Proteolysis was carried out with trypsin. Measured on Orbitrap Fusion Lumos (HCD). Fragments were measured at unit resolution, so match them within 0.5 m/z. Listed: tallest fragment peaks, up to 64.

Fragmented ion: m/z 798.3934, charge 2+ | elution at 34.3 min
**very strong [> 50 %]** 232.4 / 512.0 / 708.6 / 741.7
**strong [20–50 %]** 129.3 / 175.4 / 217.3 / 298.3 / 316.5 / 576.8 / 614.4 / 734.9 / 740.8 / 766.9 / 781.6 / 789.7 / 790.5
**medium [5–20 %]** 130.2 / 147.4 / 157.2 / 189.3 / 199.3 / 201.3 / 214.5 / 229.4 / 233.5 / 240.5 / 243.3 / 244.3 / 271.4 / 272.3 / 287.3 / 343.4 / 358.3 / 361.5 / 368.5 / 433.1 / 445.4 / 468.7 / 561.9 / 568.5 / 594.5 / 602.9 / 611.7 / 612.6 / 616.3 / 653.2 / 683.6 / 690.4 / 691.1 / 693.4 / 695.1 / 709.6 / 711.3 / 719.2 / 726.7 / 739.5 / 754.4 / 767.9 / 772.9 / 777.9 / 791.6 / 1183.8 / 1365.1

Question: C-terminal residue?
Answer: Arginine, R.

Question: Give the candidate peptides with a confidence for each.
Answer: DTVEESARPHLEGR
P(correct): 99%

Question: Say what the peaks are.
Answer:
- y1-H2O, 157.2
- y1, 175.4
- a2, 189.3
- b2-H2O, 199.3
- b2, 217.3
- y2, 232.4
- b3-H2O, 298.3
- b3, 316.5
- y3-H2O, 343.4
- y3, 361.5
- y7^2, 433.1
- b4, 445.4
- y8^2, 468.7
- y9^2, 512.0
- y10^2, 576.8
- y5-NH3, 594.5
- y5, 611.7
- y6, 708.6
- y6 M+1, 709.6
- y13^2, 740.8
- parent-H2O^2, 789.7

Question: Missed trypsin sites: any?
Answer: No site was missed.

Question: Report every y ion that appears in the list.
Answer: y1, y2, y3, y5, y6, y7, y8, y9, y10 and y13.